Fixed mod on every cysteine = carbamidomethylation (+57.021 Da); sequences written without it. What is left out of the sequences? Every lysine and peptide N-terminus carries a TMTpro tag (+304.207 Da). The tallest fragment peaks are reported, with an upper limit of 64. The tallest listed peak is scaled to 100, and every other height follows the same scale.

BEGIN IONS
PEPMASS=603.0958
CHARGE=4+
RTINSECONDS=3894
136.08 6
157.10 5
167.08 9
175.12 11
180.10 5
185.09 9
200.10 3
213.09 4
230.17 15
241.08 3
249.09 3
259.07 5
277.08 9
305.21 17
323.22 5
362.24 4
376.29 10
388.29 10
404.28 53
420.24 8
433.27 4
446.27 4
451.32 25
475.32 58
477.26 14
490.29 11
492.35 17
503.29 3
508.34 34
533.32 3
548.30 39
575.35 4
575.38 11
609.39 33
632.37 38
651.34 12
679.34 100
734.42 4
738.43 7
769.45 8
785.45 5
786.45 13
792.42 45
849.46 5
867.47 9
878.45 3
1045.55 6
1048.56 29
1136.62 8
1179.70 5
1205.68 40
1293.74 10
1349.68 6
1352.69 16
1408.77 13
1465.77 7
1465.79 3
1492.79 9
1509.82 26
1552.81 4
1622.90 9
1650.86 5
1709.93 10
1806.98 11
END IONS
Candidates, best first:
#1 VAQPSITDNKDGTVTVR (confidence 99%)
Elemental formula: C91[13C]14H179N25[15N]4O34
Calculated monoisotopic mass: 2408.3520 Da
Precursor error: +0.9 ppm
Share of listed intensity explained: 33%
Bond coverage: 12 of 16
Taxon: Mus musculus
Neutral mass: 2408.354 Da
Order taken from the database: K10-D11, T13-V16
Identified fragments: y1 at 175.12, cleaved tag at 305.21, a1 at 376.29, b1 at 404.28, b2 at 475.32, y5 at 575.35, a3 at 575.38, y6 at 632.37, b5-H2O at 769.45, y8 at 1179.70, y9 at 1293.74, y10 at 1408.77, y11-NH3 at 1492.79, y11 at 1509.82, y12 at 1622.90, y13 at 1709.93, y14 at 1806.98
Probable co-eluting peptide: GDAMIM(+15.99)EETGK/3 at m/z 602.65, with y1 at 451.32, b2 at 477.26, y2 at 508.34, b3 at 548.30, y3 at 609.39, b4 at 679.34, y4 at 738.43, b5 at 792.42, y5 at 867.47

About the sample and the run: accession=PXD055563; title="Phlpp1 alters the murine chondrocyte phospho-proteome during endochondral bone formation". organism=Mus musculus. Recorded for this sample: material: chondrocytes; extract: total protein (unenriched); fraction: 05. Peptides were generated by digestion with trypsin. The instrument used was Orbitrap Fusion Lumos.